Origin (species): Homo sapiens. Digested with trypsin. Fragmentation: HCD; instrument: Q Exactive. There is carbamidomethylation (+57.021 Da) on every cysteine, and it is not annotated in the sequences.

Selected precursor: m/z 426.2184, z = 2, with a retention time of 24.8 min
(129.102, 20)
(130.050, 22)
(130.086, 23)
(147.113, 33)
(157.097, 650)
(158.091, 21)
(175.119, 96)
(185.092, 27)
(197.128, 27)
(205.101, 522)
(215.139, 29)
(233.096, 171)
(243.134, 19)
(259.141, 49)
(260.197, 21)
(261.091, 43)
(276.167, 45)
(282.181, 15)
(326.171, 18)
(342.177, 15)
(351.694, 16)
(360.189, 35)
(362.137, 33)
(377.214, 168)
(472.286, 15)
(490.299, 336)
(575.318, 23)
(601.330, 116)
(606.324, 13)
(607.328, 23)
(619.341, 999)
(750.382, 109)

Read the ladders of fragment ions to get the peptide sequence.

The precursor, m/z 426.2184 with charge state 2+, has neutral mass 850.422 Da.

y-ion ladder, read starting at the C-terminus, from H2O plus a proton (19.018):
y1 175.119: +156.101 = R
y2 276.167: +101.048 = T
y3 377.214: +101.047 = T
y4 490.299: +113.085 = L/I
y5 619.341: +129.042 = E
y6 750.382: +131.041 = M
Remainder from the last y ion to MH+: 101.05 = T

In the b series, reading runs from the N-terminus and begins at a proton (1.007):
b2 233.096: +232.089 = tentatively M + T, order unknown
b3 362.137: +129.041 = E

Match: TMELTTR, calculated mass 850.422 Da. The ladders do not distinguish L from I.

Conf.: 99%
Annotated peaks: 175.119 is y1, 276.167 is y2, 377.214 is y3, 490.299 is y4, 619.341 is y5, 750.382 is y6, 233.096 is b2, 362.137 is b3, 158.091 is y1-NH3, 259.141 is y2-NH3, 360.189 is y3-NH3, 472.286 is y4-H2O, 601.330 is y5-H2O, 205.101 is a2, 197.128 is int. LT-H2O, 215.139 is int. LT, 243.134 is int. EL, 261.091 is int. ME